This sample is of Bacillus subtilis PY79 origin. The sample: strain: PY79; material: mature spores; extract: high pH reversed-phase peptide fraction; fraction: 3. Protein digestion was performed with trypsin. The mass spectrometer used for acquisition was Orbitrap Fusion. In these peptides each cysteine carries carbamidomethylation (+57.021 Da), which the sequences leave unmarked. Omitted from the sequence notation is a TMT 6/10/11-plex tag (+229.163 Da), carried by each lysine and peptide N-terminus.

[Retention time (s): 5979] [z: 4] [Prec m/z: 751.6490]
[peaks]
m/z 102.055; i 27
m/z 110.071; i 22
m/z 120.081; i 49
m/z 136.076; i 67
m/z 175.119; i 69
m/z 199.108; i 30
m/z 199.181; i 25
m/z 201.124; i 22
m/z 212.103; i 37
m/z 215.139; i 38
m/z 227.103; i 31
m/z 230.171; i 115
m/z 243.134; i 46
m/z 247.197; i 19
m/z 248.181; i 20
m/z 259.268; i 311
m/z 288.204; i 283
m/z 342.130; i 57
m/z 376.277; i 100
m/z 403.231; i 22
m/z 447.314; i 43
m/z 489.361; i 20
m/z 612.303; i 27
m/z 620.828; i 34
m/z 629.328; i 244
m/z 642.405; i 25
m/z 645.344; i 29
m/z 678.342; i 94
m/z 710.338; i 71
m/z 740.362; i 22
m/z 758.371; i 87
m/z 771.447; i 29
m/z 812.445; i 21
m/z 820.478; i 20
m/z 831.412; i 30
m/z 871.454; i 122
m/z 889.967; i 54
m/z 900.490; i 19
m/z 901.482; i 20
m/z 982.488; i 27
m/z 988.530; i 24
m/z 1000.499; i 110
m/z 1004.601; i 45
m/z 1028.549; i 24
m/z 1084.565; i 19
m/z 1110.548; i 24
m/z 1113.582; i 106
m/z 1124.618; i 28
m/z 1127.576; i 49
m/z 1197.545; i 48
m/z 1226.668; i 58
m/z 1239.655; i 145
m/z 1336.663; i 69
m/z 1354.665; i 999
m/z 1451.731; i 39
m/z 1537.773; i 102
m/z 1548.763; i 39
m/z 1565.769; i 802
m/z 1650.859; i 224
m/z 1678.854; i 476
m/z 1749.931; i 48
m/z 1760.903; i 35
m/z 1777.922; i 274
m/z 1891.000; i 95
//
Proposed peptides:
1) W[+31.9898]FDGKDDPNLVILEIEPEDIR | 0.85
Modifications: dioxidation on W1 | Chemical formula: C130[13C]8H213N29[15N]2O43 | Monoisotopic mass: 3002.5643 Da | Precursor mass error: +0.9 ppm | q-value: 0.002 | Taxon: Bacillus subtilis | Precursor neutral mass: 3002.567 Da | Order not shown by the fragments: W1-D3, G4-K5, P17-E18
Matched peaks:
ion	m/z
y1+	175.119
y2+	288.204
y3+	403.231
y5+	629.328
y6+	758.371
y7+	871.454
y8+	1000.499
y9+	1113.582
y10+	1226.668
b3+	710.338
b5+	1124.618
b6+	1239.655
b7+	1354.665
b8+	1451.731
b9+	1565.769
b10+	1678.854
b11+	1777.922
b12+	1891.000
y5-NH3+	612.303
y6-H2O+	740.362
y8-H2O+	982.488
b7-H2O+	1336.663
b10-NH3++	831.412
b11-NH3+	1760.903
a9+	1537.773
a10+	1650.859
a11+	1749.931
internal EP-CO	199.108
internal PN	212.103
internal LE-CO	215.139
internal EP	227.103
internal LE	243.134
internal PED	342.130
internal DGKD	645.344
immonium E	102.055
immonium F	120.081
cleaved tag	230.171